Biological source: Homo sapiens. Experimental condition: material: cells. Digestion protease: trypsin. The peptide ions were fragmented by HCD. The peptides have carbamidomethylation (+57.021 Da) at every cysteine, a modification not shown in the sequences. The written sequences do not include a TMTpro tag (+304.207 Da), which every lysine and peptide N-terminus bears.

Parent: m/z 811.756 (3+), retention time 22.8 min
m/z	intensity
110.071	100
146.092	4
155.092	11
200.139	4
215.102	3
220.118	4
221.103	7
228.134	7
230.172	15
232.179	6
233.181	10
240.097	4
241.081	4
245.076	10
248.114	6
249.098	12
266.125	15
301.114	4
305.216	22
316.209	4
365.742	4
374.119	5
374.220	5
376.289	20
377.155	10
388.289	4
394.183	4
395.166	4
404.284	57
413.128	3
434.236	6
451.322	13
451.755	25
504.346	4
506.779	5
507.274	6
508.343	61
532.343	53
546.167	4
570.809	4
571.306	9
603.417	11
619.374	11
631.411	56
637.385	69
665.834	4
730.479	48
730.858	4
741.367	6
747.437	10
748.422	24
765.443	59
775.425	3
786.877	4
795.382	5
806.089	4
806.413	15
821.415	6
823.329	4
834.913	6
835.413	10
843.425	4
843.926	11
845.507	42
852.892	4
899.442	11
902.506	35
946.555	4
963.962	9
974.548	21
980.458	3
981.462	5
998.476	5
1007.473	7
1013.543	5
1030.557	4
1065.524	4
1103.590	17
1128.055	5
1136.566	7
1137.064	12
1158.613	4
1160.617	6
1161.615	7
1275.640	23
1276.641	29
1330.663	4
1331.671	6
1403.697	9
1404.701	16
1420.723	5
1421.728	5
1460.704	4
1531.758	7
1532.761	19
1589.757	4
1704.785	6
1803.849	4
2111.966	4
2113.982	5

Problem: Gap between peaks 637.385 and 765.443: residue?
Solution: That is a gap of 128.058, so it matches glutamine (Q) (residue mass 128.059).

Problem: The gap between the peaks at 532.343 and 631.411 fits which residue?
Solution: The match is valine (V): gap 99.068, residue mass 99.068.

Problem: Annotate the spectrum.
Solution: 110.071: imm(H) | 637.385: y3+ | 508.343: y2+ | 765.443: y4+ | 404.284: b1+ | 631.411: b3+ | 532.343: b2+ | 730.479: b4+ | 845.507: b5+ | 902.506: y5+ | 1276.641: b9+ isotope | 451.755: y5++ | 748.422: y4-NH3+ | 1275.640: b9+ | 305.216: tag ion | 974.548: b6+ | 376.289: a1+ | 1103.590: b7+ | 266.125: internal-QH | 451.322: y1+ | 603.417: a3+ | 619.374: y3-H2O+ | 245.076: internal-DE | 747.437: y4-H2O+ | 377.155: internal-HQE-H2O | 835.413: b12++ isotope | 571.306: y7-NH3++ | 1403.697: b10+ | 1161.615: b8+ isotope | 1531.758: b11+ | 228.134: internal-QV | 1331.671: y9+ isotope | 507.274: y6-NH3++ | 834.913: b12++ | 1160.617: b8+ | 1013.543: y6-NH3+ | 506.779: y6-H2O++ | 374.220: y4-H2O++ | 374.119: internal-DEE | 301.114: internal-GDQ | 665.834: y9++ | 806.089: precursor-NH3+++ | 394.183: internal-QQH | 570.809: y7-H2O++ | 946.555: a6+ | 1330.663: y9+ | 395.166: internal-HQE | 504.346: a2+ | 200.139: internal-QV-CO | 1158.613: y7+ | 1030.557: y6+ | 215.102: internal-VD

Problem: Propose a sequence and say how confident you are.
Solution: VQVVDEEGDQQHQEGK [confident]